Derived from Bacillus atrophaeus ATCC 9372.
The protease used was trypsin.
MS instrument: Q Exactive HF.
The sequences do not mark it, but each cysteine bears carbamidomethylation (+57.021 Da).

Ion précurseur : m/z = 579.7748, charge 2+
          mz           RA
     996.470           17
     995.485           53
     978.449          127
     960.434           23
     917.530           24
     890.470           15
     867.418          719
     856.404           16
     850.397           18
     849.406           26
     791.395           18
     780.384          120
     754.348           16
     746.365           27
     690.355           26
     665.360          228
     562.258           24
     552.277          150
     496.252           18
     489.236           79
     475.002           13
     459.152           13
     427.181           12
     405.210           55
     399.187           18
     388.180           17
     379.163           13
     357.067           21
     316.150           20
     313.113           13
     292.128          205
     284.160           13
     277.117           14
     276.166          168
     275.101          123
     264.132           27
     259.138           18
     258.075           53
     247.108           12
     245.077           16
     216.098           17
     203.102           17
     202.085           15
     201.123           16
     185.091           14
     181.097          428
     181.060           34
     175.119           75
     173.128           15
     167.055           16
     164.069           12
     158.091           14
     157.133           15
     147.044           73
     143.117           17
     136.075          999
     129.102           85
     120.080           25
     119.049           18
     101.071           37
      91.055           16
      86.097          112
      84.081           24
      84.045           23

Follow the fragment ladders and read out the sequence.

The precursor m/z of 579.7748 at charge 2+ translates to a neutral mass of 1157.535 Da.

Reading the y ions from the C-terminus, with water plus a proton (19.018) as the start:
y1 175.119: +156.101 = R
y2 276.166: +101.047 = T
y3 405.210: +129.044 = E
y4 552.277: +147.067 = F
y5 665.360: +113.083 = L/I
y6 780.384: +115.024 = D
y7 867.418: +87.034 = S
y8 995.485: +128.067 = Q
Intact peptide (MH+) less the final y ion: 163.06 = Y

The b series goes from the N-terminus, and its starting value is a proton (1.007):
b2 292.128: +291.121 = a gap that could be Q + Y
b3 379.163: +87.035 = S
b ion 754.348: +375.185 = a gap of unknown composition
Last b -> MH+ - H2O (whole peptide): 386.18 = a gap of unknown composition

Peptide match YQSDLFETR; calc. mass 1157.535 Da. Telling L from I takes more than these masses.

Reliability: near certain, 99%
Identified fragments: 84.045 (imm E-H2O); 86.097 (imm L/I); 101.071 (imm Q); 120.080 (imm F); 136.075 (imm Y); 158.091 (y1-NH3+); 175.119 (y1+); 216.098 (QS internal); 259.138 (y2-NH3+); 264.132 (a2+); 275.101 (b2-NH3+); 276.166 (y2+); 277.117 (FE internal); 292.128 (b2+); 316.150 (SDL internal); 379.163 (b3+); 388.180 (y3-NH3+); 405.210 (y3+); 489.236 (y8-H2O++); 552.277 (y4+); 665.360 (y5+); 754.348 (b6+); 780.384 (y6+); 849.406 (y7-H2O+); 850.397 (y7-NH3+); 867.418 (y7+); 978.449 (y8-NH3+); 995.485 (y8+)